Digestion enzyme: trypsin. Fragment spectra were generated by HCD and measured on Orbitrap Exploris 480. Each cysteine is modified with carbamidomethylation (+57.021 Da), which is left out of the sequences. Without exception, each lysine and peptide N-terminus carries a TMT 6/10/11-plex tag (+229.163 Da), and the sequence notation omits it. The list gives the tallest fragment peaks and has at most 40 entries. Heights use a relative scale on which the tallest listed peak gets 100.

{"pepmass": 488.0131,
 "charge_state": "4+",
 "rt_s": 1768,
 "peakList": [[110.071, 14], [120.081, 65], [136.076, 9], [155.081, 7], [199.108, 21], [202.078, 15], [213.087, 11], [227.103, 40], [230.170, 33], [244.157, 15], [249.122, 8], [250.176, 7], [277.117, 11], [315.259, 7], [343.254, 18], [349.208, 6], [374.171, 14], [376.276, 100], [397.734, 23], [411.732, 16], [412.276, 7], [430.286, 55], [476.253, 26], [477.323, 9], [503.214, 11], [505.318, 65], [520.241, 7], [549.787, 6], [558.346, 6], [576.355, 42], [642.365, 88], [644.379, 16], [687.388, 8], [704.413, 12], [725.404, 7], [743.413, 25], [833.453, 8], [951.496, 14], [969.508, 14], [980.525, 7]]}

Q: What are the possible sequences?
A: ISPDTPEFEQAEK
P(correct): 0.99

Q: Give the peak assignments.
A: 120.08 [F immonium], 199.11 [internal-TP], 213.09 [internal-PD], 227.10 [internal-PE], 230.17 [tag ion], 244.16 [y2-H2O++], 249.12 [internal-EF-CO], 277.12 [internal-EF], 315.26 [a1+], 343.25 [b1+], 374.17 [internal-PEF], 376.28 [y1+], 412.28 [b2-H2O+], 430.29 [b2+], 503.21 [internal-PEFE], 505.32 [y2+], 558.35 [y3-H2O+], 576.36 [y3+], 642.37 [b4+], 687.39 [y4-NH3+], 704.41 [y4+], 725.40 [b5-H2O+], 743.41 [b5+], 833.45 [y5+], 951.50 [b7-H2O+], 969.51 [b7+], 980.53 [y6+]

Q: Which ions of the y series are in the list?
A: y1, y2, y3, y4, y5 and y6.

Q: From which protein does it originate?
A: succinate dehydrogenase (EU348_04610, A0A411DJG2, Chryseobacterium indologenes), residues 469 to 481.

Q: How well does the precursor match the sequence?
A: Since the calculated m/z is 488.0122, the error works out to +1.9 ppm.

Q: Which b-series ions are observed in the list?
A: b1, b2, b4, b5 and b7.